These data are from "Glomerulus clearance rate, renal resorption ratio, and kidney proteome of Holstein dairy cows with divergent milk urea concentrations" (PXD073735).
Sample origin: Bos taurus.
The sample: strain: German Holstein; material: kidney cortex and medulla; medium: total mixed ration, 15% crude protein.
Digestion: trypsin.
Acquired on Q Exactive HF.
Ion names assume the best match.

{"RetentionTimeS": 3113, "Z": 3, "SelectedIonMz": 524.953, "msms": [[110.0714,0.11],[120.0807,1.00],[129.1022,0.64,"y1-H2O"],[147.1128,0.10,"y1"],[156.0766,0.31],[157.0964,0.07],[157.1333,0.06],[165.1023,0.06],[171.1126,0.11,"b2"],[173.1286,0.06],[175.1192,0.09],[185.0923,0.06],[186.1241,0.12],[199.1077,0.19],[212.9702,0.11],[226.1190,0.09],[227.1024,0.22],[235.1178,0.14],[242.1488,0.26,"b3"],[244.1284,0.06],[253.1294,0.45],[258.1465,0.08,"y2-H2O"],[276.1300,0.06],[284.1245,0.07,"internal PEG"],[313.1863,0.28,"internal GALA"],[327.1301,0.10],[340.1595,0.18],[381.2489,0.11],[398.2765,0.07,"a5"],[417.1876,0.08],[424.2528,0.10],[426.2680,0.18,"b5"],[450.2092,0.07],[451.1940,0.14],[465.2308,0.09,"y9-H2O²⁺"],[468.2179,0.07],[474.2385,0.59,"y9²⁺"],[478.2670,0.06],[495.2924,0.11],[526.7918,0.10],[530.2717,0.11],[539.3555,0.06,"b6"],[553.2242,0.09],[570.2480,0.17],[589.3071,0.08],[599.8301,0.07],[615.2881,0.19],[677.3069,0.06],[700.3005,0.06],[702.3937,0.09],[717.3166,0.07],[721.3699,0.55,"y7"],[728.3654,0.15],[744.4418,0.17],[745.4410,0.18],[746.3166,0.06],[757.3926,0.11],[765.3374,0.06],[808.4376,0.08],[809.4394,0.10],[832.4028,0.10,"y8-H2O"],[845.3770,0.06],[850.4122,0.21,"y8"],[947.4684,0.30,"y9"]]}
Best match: LGALALSPEGSTSLEK (firm, 98%)
Modifications: none; Molecular formula: C68H117N17O25; Monoisotopic mass: 1571.8407 Da; Cleavages seen: 8 of 15; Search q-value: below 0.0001; Protein: Cadherin-16 (CDH16, Q5E9G7); Position in protein: 186-201; Taxon: Bos taurus; Neutral mass: 1571.837 Da; Residues the ladder does not order: L1-G2, L4-A5, G10-E15